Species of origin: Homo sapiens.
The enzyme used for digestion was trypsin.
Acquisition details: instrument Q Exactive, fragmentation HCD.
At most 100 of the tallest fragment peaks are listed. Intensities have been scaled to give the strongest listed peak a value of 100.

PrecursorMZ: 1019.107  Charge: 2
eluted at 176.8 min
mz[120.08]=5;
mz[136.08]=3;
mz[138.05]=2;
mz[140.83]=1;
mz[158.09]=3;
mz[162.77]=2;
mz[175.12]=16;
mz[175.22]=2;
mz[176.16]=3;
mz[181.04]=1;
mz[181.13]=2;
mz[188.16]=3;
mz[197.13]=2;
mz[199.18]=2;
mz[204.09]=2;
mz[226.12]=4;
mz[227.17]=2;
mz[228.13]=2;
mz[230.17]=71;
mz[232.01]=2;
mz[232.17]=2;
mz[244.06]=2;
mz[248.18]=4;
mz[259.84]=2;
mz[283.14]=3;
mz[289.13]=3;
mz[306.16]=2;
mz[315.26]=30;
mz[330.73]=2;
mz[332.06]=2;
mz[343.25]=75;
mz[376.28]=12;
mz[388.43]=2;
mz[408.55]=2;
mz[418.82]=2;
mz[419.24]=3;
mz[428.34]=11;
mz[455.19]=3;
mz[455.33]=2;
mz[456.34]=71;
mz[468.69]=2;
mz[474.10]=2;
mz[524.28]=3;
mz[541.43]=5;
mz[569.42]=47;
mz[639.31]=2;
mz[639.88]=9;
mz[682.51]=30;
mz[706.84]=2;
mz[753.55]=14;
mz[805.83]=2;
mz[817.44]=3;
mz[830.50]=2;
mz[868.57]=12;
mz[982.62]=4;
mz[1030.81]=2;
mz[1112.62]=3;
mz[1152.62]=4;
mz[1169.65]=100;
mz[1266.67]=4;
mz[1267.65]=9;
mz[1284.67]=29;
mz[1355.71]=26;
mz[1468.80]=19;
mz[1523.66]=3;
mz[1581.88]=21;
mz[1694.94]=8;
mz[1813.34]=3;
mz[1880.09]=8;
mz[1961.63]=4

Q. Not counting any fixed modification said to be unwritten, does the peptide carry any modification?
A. Yes, this peptide carries a TMT 6/10/11-plex tag on the N-terminus and deamidation on N6.

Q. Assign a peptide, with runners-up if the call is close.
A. [+229.1629]-LIILAN[+0.9840]GGPQALVQIMR, confident

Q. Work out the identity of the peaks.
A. 158.09 -> y1-17, 175.12 -> y1, 199.18 -> internal II-28, 226.12 -> internal PQ, 227.17 -> internal II, 228.13 -> internal VQ, 230.17 -> tag ion, 283.14 -> internal GPQ, 289.13 -> y2-17, 306.16 -> y2, 315.26 -> a1, 343.25 -> b1, 419.24 -> y3, 428.34 -> a2, 456.34 -> b2, 541.43 -> a3, 569.42 -> b3, 682.51 -> b4, 753.55 -> b5, 830.50 -> y7, 868.57 -> b6, 982.62 -> b8, 1112.62 -> y10, 1152.62 -> y11-17, 1169.65 -> y11, 1267.65 -> y12-17, 1284.67 -> y12, 1355.71 -> y13, 1468.80 -> y14, 1581.88 -> y15